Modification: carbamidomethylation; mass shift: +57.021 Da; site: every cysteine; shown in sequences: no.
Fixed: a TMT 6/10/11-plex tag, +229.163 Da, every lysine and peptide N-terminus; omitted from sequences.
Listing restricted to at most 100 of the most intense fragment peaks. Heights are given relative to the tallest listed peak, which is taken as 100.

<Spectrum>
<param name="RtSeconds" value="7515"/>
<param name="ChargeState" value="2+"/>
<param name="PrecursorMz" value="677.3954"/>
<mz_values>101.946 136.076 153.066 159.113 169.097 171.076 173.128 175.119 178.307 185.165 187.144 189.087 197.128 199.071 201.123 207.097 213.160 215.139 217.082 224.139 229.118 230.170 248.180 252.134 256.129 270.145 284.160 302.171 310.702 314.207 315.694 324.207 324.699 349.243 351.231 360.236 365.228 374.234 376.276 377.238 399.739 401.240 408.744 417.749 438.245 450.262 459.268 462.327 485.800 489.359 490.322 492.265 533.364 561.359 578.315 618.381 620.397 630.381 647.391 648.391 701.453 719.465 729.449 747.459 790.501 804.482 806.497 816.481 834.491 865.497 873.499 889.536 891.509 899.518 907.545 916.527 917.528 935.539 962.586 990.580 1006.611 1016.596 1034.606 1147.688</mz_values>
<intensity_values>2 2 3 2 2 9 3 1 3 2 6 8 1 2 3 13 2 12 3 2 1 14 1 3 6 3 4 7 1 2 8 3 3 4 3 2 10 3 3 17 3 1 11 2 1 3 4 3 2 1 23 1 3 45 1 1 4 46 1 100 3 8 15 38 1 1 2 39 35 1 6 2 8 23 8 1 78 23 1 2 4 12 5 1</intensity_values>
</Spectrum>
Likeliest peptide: FLASVSTVLTS [50%] / FIASVSTVLTS [50%]
I/L variants: identical fragment masses.
Precursor neutral mass: 1352.776 Da
Identified fragments for the leading candidate: 173.128 -> internal TV-CO, 185.165 -> internal VL-CO, 187.144 -> internal LT-CO, 189.087 -> y2-H2O, 197.128 -> internal LT-H2O, 201.123 -> internal TV, 207.097 -> y2, 213.160 -> internal VL, 215.139 -> internal LT, 230.170 -> whole tag, 302.171 -> y3-H2O, 314.207 -> internal TVL, 349.243 -> a1, 377.238 -> b1, 401.240 -> y4-H2O, 462.327 -> a2, 490.322 -> b2, 533.364 -> a3, 561.359 -> b3, 620.397 -> a4, 630.381 -> b4-H2O, 648.391 -> b4, 719.465 -> a5, 729.449 -> b5-H2O, 747.459 -> b5, 806.497 -> a6, 816.481 -> b6-H2O, 834.491 -> b6, 907.545 -> a7, 917.528 -> b7-H2O, 935.539 -> b7, 1006.611 -> a8, 1016.596 -> b8-H2O, 1034.606 -> b8, 1147.688 -> b9

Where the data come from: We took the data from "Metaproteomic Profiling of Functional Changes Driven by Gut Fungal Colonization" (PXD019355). Organism(s): Mus musculus. The sample: material: jejunal tissue. Digest: trypsin. The fragmentation method was HCD, and the measurements were made on Orbitrap Fusion Lumos.